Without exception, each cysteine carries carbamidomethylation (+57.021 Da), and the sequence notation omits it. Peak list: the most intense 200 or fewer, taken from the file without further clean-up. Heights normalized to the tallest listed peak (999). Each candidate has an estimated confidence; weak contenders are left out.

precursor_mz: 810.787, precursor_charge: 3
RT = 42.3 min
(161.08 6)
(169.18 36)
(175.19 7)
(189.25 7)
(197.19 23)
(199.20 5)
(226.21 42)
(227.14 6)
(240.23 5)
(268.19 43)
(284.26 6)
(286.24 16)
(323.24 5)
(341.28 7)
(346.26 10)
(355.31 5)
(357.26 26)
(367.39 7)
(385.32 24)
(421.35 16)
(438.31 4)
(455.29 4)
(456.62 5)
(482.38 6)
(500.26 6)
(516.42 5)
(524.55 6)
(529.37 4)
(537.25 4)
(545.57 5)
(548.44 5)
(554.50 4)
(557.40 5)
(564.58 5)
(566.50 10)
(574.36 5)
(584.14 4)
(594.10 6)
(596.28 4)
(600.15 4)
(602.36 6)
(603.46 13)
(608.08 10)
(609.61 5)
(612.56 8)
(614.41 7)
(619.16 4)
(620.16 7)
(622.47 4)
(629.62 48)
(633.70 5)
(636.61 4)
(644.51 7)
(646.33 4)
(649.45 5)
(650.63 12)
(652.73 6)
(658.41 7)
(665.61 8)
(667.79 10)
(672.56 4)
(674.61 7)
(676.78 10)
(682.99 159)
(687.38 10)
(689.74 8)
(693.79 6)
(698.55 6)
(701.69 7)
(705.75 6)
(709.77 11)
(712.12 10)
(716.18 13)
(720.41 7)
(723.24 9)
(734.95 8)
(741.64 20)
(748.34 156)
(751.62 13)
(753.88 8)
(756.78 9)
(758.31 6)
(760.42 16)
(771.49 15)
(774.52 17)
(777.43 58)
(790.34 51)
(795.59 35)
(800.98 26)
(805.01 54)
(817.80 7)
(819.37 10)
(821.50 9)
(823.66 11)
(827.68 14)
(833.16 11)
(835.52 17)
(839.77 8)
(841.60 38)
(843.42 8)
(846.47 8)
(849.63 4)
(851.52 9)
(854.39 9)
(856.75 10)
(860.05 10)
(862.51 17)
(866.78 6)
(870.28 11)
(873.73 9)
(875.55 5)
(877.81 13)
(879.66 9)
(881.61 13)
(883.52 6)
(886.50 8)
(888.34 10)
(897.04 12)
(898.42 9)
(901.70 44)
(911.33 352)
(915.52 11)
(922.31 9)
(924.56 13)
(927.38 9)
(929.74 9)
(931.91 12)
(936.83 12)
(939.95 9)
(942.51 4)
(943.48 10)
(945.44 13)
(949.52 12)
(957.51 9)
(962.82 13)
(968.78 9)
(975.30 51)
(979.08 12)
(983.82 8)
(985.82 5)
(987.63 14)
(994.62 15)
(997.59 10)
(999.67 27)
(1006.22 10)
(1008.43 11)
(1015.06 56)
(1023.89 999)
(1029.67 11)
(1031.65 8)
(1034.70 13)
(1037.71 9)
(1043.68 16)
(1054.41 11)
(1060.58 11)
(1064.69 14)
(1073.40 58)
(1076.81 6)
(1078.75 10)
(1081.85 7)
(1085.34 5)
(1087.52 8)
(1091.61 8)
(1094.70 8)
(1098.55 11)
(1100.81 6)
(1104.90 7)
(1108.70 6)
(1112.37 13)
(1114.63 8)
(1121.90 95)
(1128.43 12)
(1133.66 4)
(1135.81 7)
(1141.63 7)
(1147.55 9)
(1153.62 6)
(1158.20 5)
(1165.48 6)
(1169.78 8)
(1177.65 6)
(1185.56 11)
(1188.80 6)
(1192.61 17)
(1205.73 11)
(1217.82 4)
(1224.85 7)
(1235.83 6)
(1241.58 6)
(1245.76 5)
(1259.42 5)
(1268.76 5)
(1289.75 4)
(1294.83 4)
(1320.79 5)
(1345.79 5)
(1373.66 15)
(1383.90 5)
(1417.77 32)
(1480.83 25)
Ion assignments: 1023.89 y19 2+, 911.33 y17 2+, 682.99 y19 3+, 748.34 y21 3+, 1121.90 y21 2+, 1073.40 y20 2+, 805.01 parent-H2O 3+, 975.30 y18 2+, 629.62 y5, 901.70 b18 2+, 268.19 b3-H2O, 841.60 y7, 795.59 b16 2+, 999.67 y9, 357.26 a4, 1480.83 y14, 385.32 b4
Suggested sequence: TSPVPKPSRPPTSVSAPDLKNVR
Probability: 99%
Lower-ranked matches: none close
Modifications: none; Protein: Microtubule-associated protein (LOC110082539, A0ABM5GME4)

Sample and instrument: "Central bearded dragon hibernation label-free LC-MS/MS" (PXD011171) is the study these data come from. Material from Pogona vitticeps was analysed. enzyme=trypsin. Source instrument: Orbitrap Fusion Lumos. Fragment masses are of low resolution, good to about 0.5 m/z.